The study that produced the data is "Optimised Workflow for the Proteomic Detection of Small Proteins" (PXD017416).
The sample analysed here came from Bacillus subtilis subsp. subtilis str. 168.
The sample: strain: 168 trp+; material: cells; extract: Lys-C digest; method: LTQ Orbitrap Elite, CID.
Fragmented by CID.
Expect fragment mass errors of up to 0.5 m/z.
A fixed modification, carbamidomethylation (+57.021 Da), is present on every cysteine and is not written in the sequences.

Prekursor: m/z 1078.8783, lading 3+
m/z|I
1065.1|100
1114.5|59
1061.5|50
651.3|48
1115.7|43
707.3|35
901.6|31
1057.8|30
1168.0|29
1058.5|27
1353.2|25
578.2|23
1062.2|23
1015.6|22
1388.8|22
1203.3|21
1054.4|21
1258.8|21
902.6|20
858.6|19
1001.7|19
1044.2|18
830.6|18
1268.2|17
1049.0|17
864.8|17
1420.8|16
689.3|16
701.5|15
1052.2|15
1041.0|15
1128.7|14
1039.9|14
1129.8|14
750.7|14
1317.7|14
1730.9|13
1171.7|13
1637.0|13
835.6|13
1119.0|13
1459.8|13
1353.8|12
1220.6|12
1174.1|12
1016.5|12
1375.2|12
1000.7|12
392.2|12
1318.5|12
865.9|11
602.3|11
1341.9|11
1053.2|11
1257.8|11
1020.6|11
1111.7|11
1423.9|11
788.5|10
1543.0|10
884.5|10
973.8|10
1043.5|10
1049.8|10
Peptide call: IGDGQQRFIVGPCAVESYEQVAEVAAAAK(+43.01)K
Conf.: fairly high, 90%
Next best: none in contention
Chemical formula: C140H224N40O46S; Intensity explained: 43%; Bonds covered: 16 of 29; Source protein: Protein AroA(G) (aroA, P39912); Location: 114-143; Organism: Bacillus subtilis
Peak annotations: 602.3: y6; 701.5: y7; 830.6: y8; 901.6: y9; 1000.7: y10; 1128.7: y11; 1257.8: y12; 1420.8: y13; 1637.0: y15; 1061.5: y20²⁺; 1015.6: b9; 1114.5: b10; 1171.7: b11; 750.7: b14²⁺; 864.8: b16²⁺; 1054.4: b19²⁺; 1168.0: b21²⁺; 1203.3: b22²⁺; 1353.2: b25²⁺; 1423.9: b27²⁺; 1111.7: y11-NH3; 1052.2: y20-H2O²⁺; 1258.8: b23-H2O²⁺; 884.5: b8-H2O or y9-NH3; 1016.5: b9 isotope; 1115.7: b10 isotope